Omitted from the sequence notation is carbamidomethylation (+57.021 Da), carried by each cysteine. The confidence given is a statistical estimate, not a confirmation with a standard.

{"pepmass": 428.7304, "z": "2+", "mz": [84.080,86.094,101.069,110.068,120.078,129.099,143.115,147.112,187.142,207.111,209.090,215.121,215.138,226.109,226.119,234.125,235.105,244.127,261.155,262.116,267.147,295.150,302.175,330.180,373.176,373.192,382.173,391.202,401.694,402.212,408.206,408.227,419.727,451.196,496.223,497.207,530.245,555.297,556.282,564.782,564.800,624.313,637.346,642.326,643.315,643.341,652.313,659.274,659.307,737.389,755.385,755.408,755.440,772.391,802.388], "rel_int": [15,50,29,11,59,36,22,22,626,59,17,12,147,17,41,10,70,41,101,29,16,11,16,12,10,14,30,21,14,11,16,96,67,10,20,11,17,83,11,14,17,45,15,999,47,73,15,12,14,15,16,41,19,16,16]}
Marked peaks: 147.112 is y1 +K; 261.155 is y2 +N; 408.227 is y3 +F; 555.297 is y4 +F; 642.326 is y5 +S; 755.408 is y6 +L; 215.138 is b2 +TL; 302.175 is b3 +S; 244.127 is y2-NH3; 391.202 is y3-NH3; 624.313 is y5-H2O; 737.389 is y6-H2O; 187.142 is a2; 419.727 is precursor-H2O++; 496.223 is internal SFFN; 84.080 is Imm-K-NH3; 86.094 is Imm-L/I; 120.078 is Imm-F
Assignment: TLSFFNK
Estimated probability: 0.99
Mods: none
Formula: C41H61N9O11
Precursor mass error: -3.3 ppm
Backbone bonds with an ion: 6 of 6
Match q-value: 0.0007
From protein: Collagen alpha-1(XII) chain (COL12A1, Q99715)
Position in protein: 2618-2624
Organism: Homo sapiens
Order taken from the database: none

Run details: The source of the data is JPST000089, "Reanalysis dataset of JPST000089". Sample from Homo sapiens. Digest: trypsin. Note that the instrument was TripleTOF 5600.